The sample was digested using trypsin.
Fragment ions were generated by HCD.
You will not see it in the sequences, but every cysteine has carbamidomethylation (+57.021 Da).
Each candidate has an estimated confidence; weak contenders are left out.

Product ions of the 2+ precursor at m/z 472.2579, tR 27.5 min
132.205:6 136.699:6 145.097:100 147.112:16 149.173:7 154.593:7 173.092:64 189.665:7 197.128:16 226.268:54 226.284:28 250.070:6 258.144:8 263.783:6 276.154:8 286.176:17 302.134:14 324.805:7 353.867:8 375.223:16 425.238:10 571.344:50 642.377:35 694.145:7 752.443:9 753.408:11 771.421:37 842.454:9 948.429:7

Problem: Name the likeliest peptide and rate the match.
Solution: TAEAPVVEK (very strong, 99%)

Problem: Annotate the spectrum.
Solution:
* 145.097 = a2
* 147.112 = y1
* 173.092 = b2
* 197.128 = int PV
* 258.144 = y2-H2O
* 276.154 = y2
* 286.176 = y5++
* 302.134 = b3
* 375.223 = y3
* 425.238 = int PVVE
* 571.344 = y5
* 642.377 = y6
* 753.408 = y7-H2O
* 771.421 = y7
* 842.454 = y8

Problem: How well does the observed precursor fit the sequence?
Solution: Using the theoretical m/z of 472.2584, one obtains an error of -1.0 ppm.